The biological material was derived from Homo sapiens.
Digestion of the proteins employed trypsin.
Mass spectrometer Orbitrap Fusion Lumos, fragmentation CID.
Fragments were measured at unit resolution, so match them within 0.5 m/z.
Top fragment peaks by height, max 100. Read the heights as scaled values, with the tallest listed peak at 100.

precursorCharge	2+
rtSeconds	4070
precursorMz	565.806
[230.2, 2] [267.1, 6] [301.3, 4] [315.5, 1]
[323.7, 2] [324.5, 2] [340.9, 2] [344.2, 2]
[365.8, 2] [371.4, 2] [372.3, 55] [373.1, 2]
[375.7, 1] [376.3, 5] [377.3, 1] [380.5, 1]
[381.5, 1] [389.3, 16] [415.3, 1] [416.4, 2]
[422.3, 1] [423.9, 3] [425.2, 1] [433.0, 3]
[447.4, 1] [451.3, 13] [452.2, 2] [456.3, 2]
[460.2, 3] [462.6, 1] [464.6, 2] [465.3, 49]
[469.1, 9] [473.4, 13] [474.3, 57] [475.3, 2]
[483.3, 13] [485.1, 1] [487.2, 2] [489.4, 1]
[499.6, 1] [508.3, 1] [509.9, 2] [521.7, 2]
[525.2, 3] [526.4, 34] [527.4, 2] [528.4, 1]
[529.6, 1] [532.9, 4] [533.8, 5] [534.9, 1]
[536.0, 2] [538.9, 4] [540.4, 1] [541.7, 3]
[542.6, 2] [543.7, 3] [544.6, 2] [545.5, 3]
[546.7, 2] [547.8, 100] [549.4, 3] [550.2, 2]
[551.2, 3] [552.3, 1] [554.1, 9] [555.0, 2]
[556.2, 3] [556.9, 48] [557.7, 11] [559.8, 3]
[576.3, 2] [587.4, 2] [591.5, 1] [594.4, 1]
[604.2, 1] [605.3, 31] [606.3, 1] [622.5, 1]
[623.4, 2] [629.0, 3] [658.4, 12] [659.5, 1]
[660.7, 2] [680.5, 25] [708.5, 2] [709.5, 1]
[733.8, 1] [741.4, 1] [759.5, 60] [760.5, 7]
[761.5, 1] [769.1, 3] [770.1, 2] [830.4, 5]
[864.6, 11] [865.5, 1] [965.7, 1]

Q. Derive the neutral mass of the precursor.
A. 1129.597 Da, calculated as (m/z − 1.00728) × 2.

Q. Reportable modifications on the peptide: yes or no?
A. Yes, a TMT 6/10/11-plex tag on the N-terminus.

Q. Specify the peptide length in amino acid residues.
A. 10 residues long.

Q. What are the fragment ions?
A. y2 +TF at 267.1 | y4 +PS at 451.3 | y6 +PG at 605.3 | y8 +PG at 759.5 | y9 +A at 830.4 | b1 +[TMT6plex]-A at 301.3 | b2 +A at 372.3 | b4 +PG at 526.4 | b6 +PG at 680.5 | b8 +PS at 864.6 | precursor-H2O^2 at 556.9 | b2 iso1 at 373.1 | y4 iso1 at 452.2 | b4 iso1 at 527.4 | y6 iso1 at 606.3 | y8 iso1 at 760.5 | b8 iso1 at 865.5

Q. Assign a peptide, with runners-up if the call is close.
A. [TMT6plex]-AAPGPGPSTF
Chance of being right: 0.99

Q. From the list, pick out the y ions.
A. y2, y4, y6, y8 and y9.

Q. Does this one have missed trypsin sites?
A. There are none.